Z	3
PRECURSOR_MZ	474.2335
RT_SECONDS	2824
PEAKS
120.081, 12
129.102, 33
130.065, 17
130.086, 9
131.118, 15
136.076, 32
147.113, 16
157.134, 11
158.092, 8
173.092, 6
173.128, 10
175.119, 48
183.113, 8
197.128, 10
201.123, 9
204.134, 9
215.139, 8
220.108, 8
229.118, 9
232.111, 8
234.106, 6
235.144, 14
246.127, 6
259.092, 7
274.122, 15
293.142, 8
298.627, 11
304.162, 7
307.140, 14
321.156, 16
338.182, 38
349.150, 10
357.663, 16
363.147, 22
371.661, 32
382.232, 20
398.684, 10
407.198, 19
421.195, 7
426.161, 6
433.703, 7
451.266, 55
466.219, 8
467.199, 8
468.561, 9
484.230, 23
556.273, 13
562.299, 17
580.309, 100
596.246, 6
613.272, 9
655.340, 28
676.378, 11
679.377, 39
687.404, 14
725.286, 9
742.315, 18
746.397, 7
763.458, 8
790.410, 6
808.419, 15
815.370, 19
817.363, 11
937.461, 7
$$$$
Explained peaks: 175.119 is y1 | 338.182 is y2 | 451.266 is y3 | 580.309 is y4 | 679.377 is y5 | 808.419 is y6 | 937.461 is y7 | 484.230 is b3 | 613.272 is b4 | 307.140 is b4²⁺ | 742.315 is b5 | 371.661 is b5²⁺ | 421.195 is b6²⁺ | 158.092 is y1-NH3 | 321.156 is y2-NH3 | 562.299 is y4-H2O | 790.410 is y6-H2O | 466.219 is b3-H2O | 467.199 is b3-NH3 | 234.106 is b3-NH3²⁺ | 596.246 is b4-NH3 | 298.627 is b4-NH3²⁺ | 725.286 is b5-NH3 | 363.147 is b5-NH3²⁺ | 468.561 is p-NH3³⁺ | 201.123 is int. EV-CO | 229.118 is int. EV | 259.092 is int. EE | 136.076 is Y immonium
Rank 1: KW[Dioxidation]HEEVEIYR [0.85] or none of these [0.15]
Mods: dioxidation on W2 | Elemental formula: C64H93N17O20 | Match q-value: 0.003 | Protein match: Apolipoprotein A-I (APOA1, P15497) | Residues: 130-139 | Organism: Bos taurus | Precursor neutral mass: 1419.679 Da | Residues whose order the peaks leave open: K1-H3

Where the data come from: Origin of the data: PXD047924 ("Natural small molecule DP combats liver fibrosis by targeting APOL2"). The sample under study is from Homo sapiens. The sample: strain: LX-2; material: hepatic stellate cell lysate (in vitro labeling); comparison: 10 µM DP-PT probe versus 10 µM DP-PT probe plus 50 µM DP. The sample was digested using trypsin. Instrument used: Q Exactive. Fragmentation used: HCD.